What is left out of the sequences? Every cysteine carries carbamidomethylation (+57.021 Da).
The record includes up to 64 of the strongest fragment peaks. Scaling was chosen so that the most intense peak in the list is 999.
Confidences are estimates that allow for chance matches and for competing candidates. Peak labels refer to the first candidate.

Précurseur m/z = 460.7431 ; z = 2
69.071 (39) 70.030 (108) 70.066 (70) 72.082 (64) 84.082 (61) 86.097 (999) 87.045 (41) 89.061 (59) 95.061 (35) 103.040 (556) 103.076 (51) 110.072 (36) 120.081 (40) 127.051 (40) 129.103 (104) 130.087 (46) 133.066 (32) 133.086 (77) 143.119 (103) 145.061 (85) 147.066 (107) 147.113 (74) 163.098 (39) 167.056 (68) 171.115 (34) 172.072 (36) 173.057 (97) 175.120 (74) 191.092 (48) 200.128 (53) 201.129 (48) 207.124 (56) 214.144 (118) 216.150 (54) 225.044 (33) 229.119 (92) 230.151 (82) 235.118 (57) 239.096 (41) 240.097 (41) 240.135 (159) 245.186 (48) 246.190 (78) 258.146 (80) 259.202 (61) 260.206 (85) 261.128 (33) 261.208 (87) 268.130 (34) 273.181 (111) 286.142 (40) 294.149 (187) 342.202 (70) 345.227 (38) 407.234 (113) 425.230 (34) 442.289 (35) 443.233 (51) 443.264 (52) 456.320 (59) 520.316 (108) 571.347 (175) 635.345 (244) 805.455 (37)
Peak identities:
- y1 +K, 147.113
- y2 +M(+15.99), 294.149
- y3 +L, 407.234
- y4 +L, 520.316
- y5 +D, 635.345
- y7 +GI, 805.455
- b2 +N(+0.98)G, 173.057
- b3 +I, 286.142
- y1-H2O, 129.103
- y1-NH3, 130.087
- y2-CH4SO, 230.151
- y4-CH4SO, 456.320
- y5-CH4SO, 571.347
- b3-H2O, 268.130
- a2, 145.061
- a3, 258.146
- int. IDL, 342.202
- imm. K-NH3, 84.082
- imm. L/I, 86.097
What it could be: {"N(+0.98)GIDLLM(+15.99)K": "99%"}
Modified residues: deamidation on N1 and oxidation on M7
Elemental formula: C39H69N9O14S
Theoretical neutral mass: 919.4685 Da
Error: +3.4 ppm
Cleavages seen: 7 of 7
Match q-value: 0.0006
Precursor neutral mass: 919.472 Da

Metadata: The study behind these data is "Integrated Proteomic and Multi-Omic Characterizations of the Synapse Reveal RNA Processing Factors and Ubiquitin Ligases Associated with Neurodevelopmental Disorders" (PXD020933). Species listed for the study: Homo sapiens and Mus musculus. PSD fractionation (sucrose/Triton/deoxycholate) or antibody immunoprecipitation from cortex lysate; SDS-PAGE, gel slices trypsin-digested, peptides extracted, stage-tip desalting; nanoLC (EASY-nLC1200) on Q Exactive Plus Orbitrap. Sample details: material: cortex; genotype: wild type; treatment: immunoprecipitation with anti-CUL3; time: adult; extract: immunoprecipitate. The proteins were cleaved with trypsin. Tandem mass spectra were obtained by HCD.